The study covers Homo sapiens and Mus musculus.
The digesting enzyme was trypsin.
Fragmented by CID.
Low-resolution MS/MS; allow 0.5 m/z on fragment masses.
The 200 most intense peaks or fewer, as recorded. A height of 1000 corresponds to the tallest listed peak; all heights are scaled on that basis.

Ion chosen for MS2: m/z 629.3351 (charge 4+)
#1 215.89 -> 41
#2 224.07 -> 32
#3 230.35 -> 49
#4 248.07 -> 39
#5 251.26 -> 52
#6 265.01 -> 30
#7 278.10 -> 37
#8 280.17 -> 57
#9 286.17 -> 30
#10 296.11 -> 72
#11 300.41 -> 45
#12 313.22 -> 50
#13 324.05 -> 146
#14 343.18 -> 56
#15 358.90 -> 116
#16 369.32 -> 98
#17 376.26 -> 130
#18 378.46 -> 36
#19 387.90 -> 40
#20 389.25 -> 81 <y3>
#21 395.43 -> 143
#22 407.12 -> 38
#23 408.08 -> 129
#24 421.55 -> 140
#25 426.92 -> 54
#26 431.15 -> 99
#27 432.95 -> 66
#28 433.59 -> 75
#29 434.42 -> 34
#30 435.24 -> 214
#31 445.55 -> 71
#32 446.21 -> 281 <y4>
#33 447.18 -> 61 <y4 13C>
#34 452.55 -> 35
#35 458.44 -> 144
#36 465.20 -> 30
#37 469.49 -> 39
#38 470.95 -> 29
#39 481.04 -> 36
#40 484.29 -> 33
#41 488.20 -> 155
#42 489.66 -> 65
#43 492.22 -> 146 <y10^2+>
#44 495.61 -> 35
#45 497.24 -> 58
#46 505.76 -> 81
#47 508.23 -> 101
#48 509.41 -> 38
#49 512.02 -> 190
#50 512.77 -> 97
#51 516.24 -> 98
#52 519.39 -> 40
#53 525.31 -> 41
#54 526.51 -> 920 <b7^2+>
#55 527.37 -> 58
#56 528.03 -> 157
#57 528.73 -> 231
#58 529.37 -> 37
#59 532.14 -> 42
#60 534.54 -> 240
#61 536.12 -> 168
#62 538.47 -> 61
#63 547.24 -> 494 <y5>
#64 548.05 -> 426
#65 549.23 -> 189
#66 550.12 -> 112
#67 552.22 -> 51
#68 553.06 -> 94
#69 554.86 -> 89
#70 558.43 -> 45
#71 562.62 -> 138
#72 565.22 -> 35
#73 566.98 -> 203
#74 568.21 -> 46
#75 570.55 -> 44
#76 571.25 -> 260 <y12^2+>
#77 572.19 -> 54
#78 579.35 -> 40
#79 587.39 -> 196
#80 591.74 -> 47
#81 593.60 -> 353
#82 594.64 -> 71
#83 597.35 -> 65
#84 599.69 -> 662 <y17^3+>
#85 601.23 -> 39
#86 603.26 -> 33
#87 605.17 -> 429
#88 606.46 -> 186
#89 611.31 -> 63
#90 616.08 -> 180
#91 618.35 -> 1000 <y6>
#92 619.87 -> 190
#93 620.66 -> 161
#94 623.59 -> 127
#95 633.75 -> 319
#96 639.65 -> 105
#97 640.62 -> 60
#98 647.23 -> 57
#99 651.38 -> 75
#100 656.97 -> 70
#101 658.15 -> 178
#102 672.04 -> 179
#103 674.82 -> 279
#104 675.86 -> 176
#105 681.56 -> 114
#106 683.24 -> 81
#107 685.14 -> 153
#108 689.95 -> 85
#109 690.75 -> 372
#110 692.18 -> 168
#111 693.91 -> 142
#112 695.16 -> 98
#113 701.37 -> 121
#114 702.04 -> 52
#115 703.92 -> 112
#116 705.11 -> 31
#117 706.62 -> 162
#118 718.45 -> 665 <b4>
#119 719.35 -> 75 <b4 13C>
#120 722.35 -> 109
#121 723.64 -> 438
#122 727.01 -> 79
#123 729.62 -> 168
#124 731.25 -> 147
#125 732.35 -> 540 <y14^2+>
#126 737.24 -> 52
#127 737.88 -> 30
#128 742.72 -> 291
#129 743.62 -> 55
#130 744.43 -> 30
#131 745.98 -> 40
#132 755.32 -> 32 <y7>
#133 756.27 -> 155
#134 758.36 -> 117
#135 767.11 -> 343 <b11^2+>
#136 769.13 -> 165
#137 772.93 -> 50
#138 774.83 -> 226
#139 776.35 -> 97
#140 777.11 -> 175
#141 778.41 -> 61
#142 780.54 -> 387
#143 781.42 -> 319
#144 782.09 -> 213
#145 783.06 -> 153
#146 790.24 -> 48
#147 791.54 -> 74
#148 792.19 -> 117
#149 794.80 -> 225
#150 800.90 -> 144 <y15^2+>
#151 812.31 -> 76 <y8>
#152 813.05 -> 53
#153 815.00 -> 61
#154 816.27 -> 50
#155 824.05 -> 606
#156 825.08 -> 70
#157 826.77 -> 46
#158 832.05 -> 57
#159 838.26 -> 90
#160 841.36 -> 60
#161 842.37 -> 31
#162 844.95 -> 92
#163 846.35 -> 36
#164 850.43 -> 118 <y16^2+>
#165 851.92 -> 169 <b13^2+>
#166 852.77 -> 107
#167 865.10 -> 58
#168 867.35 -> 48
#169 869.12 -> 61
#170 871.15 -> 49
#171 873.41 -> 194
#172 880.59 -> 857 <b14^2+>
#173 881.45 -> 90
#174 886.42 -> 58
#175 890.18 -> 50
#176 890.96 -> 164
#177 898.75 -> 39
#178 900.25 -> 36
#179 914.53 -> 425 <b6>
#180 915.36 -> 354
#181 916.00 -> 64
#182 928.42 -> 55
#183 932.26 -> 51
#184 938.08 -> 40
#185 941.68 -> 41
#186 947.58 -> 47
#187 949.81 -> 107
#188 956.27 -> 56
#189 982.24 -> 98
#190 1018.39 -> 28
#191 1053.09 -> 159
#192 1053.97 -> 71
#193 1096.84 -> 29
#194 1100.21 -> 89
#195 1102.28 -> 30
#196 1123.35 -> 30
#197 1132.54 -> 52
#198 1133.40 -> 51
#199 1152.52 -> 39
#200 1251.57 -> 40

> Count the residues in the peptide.
Peptide length = 21 residues.

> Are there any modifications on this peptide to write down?
Yes. Reportable: a TMT 6/10/11-plex tag on the N-terminus.

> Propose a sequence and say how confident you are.
1. [TMT6plex]-VEFLPVHWHSALGGHATGVDR 99%

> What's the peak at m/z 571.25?
m/z 571.25 is assigned as y12^2+, that is, the last 12 residues (SALGGHATGVDR), charge 2+.

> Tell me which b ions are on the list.
b4, b6, b7, b11, b13 and b14.

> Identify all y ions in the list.
y3, y4, y5, y6, y7, y8, y10, y12, y14, y15, y16 and y17.